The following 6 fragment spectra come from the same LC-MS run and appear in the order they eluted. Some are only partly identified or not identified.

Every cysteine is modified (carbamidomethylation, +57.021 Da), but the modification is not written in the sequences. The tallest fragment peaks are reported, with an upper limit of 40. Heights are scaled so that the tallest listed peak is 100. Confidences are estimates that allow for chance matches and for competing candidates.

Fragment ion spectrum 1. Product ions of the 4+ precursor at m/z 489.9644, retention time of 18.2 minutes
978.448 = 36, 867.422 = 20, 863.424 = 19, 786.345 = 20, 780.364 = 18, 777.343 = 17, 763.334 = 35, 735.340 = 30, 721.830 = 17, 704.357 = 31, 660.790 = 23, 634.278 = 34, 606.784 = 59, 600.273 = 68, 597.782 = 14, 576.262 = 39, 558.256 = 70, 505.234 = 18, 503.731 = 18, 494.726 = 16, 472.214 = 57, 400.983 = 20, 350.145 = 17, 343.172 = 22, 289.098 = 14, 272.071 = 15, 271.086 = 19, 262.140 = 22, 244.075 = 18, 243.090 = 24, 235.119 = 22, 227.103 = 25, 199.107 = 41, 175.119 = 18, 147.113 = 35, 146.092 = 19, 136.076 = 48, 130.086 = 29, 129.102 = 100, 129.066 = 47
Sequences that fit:
- QCPETEPHDTKEENSR - 99%
Annotated peaks: {"175.119": "y1", "271.086": "b2-H2O", "272.071": "b2-NH3", "289.098": "b2", "350.145": "PHD internal", "505.234": "y4", "558.256": "y9++", "597.782": "y10-H2O++", "606.784": "y10++", "634.278": "y5", "721.830": "y12++", "777.343": "y13-H2O++", "786.345": "y13++", "863.424": "y7", "978.448": "y8"}

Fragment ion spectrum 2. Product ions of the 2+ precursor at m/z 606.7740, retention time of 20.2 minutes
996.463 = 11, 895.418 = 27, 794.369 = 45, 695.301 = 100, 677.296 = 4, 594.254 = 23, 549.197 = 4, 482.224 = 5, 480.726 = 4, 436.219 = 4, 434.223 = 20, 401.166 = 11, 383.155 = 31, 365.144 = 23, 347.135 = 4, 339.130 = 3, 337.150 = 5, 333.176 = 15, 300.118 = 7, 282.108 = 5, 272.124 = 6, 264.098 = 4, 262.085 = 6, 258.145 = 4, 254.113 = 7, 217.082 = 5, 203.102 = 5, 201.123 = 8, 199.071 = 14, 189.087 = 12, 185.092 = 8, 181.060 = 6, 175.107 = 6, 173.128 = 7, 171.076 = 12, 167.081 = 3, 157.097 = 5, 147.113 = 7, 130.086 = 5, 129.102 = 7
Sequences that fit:
- ESTTVTCTGEK - 99%
Annotated peaks: {"129.102": "y1-H2O", "130.086": "y1-NH3", "147.113": "y1", "173.128": "TV-CO internal", "175.107": "TT-CO internal", "185.092": "TT-H2O internal", "189.087": "a2", "199.071": "b2-H2O", "201.123": "TV internal", "203.102": "TT internal", "217.082": "b2", "258.145": "y2-H2O", "262.085": "TC internal", "300.118": "b3-H2O", "333.176": "y3", "401.166": "b4-H2O", "434.223": "y4", "594.254": "y5", "677.296": "y6-H2O", "695.301": "y6", "794.369": "y7", "895.418": "y8", "996.463": "y9"}

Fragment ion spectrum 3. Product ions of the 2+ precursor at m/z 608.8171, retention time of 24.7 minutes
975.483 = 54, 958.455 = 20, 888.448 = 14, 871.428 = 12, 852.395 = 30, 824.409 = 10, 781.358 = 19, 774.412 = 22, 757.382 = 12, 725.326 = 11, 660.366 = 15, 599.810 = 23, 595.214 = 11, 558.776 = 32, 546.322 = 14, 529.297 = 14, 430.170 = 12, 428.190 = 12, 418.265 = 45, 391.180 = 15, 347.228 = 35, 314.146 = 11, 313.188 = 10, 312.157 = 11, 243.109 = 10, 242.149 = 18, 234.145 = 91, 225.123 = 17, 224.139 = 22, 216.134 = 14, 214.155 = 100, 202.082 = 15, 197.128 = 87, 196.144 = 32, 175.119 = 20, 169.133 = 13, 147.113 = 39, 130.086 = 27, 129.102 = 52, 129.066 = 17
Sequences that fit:
- QLSNNNQALSK - 99%
Annotated peaks: {"129.102": "y1-H2O", "130.086": "y1-NH3", "147.113": "y1", "202.082": "SN internal", "214.155": "a2", "216.134": "y2-H2O", "224.139": "b2-H2O", "225.123": "b2-NH3", "234.145": "y2", "242.149": "b2", "243.109": "NQ internal", "312.157": "b3-NH3", "313.188": "QAL internal", "314.146": "NQA internal", "347.228": "y3", "418.265": "y4", "428.190": "NNQA internal", "430.170": "SNNN internal", "529.297": "y5-NH3", "546.322": "y5", "599.810": "prec-H2O++", "660.366": "y6", "757.382": "y7-NH3", "774.412": "y7", "781.358": "b7-H2O", "852.395": "b8-H2O", "871.428": "y8-NH3", "888.448": "y8", "958.455": "y9-NH3", "975.483": "y9"}

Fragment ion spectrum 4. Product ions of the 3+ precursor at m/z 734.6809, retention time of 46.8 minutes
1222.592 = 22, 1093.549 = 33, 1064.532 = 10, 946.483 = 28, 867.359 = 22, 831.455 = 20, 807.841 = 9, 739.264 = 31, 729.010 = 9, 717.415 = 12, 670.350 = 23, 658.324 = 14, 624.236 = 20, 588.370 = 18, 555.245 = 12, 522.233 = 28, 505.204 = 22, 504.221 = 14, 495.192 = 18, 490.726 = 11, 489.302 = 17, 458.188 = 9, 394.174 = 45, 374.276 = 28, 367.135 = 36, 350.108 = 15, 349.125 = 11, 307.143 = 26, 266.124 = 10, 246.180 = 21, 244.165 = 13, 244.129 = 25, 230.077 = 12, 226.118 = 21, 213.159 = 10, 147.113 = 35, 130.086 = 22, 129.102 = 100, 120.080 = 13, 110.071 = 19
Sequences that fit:
- N[Deamidated]NHQEDKIEFDNEVDKVK - 65%
- NN[Deamidated]HQEDKIEFDNEVDKVK - 35%
Same sequence; the site is what is uncertain.
Annotated peaks for the leading candidate: {"110.071": "imm. H", "120.080": "imm. F", "129.102": "y1-H2O", "130.086": "y1-NH3", "147.113": "y1", "230.077": "b2", "244.129": "DK internal", "246.180": "y2", "266.124": "HQ internal", "349.125": "b3-H2O", "350.108": "b3-NH3", "367.135": "b3", "374.276": "y3", "458.188": "DNEV internal", "489.302": "y4", "490.726": "b8++", "495.192": "b4", "555.245": "b9++", "588.370": "y5", "624.236": "b5", "658.324": "y16+++", "717.415": "y6", "729.010": "prec-NH3+++", "739.264": "b6", "807.841": "b13++", "831.455": "y7", "867.359": "b7", "946.483": "y8", "1093.549": "y9", "1222.592": "y10"}

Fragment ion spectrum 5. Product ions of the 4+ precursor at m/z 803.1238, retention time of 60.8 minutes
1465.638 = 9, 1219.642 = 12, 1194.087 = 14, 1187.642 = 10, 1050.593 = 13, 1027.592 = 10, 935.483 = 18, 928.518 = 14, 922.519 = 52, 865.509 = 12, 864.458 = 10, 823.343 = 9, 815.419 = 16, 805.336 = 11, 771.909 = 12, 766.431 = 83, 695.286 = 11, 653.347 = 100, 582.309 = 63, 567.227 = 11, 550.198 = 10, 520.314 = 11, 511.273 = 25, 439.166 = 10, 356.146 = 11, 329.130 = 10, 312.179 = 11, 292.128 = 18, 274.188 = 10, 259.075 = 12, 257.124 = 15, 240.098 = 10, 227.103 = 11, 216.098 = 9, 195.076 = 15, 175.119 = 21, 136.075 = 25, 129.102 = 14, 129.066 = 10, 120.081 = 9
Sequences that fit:
- QM[Oxidation]YQQQPEEYKDWSSGSAQGVIAAAQHR - 90%
Annotated peaks: {"136.075": "imm. Y", "175.119": "y1", "216.098": "GSA internal", "227.103": "PE internal", "257.124": "QQ internal", "259.075": "b2-NH3", "292.128": "YQ internal", "312.179": "y2", "356.146": "PEE internal", "439.166": "b3", "511.273": "y4", "550.198": "b4-NH3", "567.227": "b4", "582.309": "y5", "653.347": "y6", "695.286": "b5", "766.431": "y7", "805.336": "b6-H2O", "823.343": "b6", "865.509": "y8", "922.519": "y9", "1050.593": "y10", "1194.087": "y22++"}

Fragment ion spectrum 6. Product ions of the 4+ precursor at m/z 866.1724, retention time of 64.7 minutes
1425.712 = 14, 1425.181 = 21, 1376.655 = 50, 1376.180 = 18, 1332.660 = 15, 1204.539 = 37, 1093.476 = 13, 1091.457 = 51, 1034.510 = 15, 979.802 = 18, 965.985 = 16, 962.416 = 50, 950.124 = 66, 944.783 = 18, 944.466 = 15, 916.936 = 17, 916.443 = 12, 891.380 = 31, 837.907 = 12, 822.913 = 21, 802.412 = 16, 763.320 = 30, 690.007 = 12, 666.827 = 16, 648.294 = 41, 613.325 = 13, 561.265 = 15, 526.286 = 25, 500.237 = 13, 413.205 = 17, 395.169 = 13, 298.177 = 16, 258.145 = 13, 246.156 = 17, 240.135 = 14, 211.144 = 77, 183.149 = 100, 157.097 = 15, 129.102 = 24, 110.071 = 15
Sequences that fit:
- LPISDSPPDTQEIHVIEQEKLEAQDSGEEAR via the M+1 peak - 70%
- LPISDSPPDTQ[Deamidated]EIHVIEQEKLEAQDSGEEAR - 20%
The 1 Da shift has two readings: isotope or deamidation.
Annotated peaks for the leading candidate: {"110.071": "imm. H", "183.149": "a2", "211.144": "b2", "240.135": "EK-H2O internal", "246.156": "y2", "258.145": "EK internal", "298.177": "PIS internal", "413.205": "PISD internal", "500.237": "IEQE internal", "526.286": "b5", "561.265": "y5", "613.325": "b6", "648.294": "y6", "666.827": "y12++", "690.007": "y18+++", "763.320": "y7", "891.380": "y8", "916.443": "y16++", "950.124": "y25+++", "962.416": "y9", "965.985": "y17++", "1034.510": "y18++", "1091.457": "y10", "1204.539": "y11", "1332.660": "y12", "1376.180": "y24++", "1376.655": "b13-NH3"}

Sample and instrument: Species of origin: Homo sapiens. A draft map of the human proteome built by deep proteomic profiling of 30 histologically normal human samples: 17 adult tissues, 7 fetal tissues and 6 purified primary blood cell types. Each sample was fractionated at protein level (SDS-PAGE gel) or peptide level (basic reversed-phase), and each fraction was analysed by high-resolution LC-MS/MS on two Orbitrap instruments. Sample conditions: clinical group: histologically normal; time: adult; material: CD8+ T cells; extract: SDS-PAGE gel protein fractionation; method: gel fractionation, LTQ Orbitrap Elite; fraction: 04. Digestion was done with trypsin. Fragmentation mode: HCD.